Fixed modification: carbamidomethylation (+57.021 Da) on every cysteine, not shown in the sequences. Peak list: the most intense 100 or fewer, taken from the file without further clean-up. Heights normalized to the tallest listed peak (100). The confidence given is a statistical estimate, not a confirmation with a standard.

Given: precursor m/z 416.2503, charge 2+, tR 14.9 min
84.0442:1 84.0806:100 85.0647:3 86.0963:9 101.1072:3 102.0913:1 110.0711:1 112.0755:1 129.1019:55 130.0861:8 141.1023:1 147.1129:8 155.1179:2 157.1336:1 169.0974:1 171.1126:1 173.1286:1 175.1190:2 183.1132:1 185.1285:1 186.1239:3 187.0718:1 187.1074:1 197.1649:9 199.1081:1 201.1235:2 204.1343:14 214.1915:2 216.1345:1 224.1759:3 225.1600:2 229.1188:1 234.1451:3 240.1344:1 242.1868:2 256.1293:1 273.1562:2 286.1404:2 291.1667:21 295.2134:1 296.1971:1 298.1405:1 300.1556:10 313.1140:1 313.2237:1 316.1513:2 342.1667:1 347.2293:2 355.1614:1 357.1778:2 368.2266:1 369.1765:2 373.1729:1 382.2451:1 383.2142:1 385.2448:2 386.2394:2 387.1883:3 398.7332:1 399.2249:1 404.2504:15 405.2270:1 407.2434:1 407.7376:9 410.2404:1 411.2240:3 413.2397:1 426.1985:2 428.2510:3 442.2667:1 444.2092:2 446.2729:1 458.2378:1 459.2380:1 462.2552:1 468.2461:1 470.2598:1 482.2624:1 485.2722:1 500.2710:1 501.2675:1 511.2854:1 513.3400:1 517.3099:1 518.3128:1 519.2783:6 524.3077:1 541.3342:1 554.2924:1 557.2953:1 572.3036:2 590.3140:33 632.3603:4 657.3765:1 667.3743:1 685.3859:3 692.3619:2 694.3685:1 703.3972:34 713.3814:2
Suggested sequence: KLADLSGK (0.99)
PTMs: none
Mass error: -0.1 ppm
Explained intensity: 84%
Bond coverage: 7 of 7
Organism: Pisum sativum
Neutral mass: 830.486 Da
Order not shown by the fragments: none
Annotation:
- 84.0806: imm. K-NH3
- 86.0963: imm. L/I
- 101.1072: a1
- 129.1019: y1-H2O
- 130.0861: y1-NH3
- 147.1129: y1
- 157.1336: int LA-CO
- 173.1286: int LS-CO
- 183.1132: int LS-H2O
- 185.1285: int LA
- 186.1239: y2-H2O
- 187.0718: int AD
- 187.1074: y2-NH3
- 201.1235: int LS
- 204.1343: y2
- 214.1915: a2
- 224.1759: b2-H2O
- 225.1600: b2-NH3
- 229.1188: int DL
- 242.1868: b2
- 273.1562: y3-H2O
- 291.1667: y3
- 295.2134: b3-H2O
- 296.1971: b3-NH3
- 298.1405: int DLS-H2O
- 300.1556: int LAD
- 313.2237: b3
- 316.1513: int DLS
- 373.1729: int DLSG
- 386.2394: y4-H2O
- 387.1883: int ADLS
- 404.2504: y4
- 407.2434: prec-H2O^2
- 407.7376: prec-NH3^2
- 410.2404: b4-H2O
- 411.2240: b4-NH3
- 413.2397: int LADL
- 428.2510: b4
- 501.2675: y5-H2O
- 513.3400: a5
- 519.2783: y5
- 524.3077: b5-NH3
- 541.3342: b5
- 572.3036: y6-H2O
- 590.3140: y6
- 667.3743: b7-H2O
- 685.3859: b7
- 703.3972: y7

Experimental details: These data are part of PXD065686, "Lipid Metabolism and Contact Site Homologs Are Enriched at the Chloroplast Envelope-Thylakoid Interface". The sample originates from Lathyrus oleraceus. The sample: material: chloroplast membrane fraction; extract: sucrose gradient membrane fraction, in-gel tryptic digest. Digest: trypsin. The experiment used Orbitrap Eclipse as its mass spectrometer.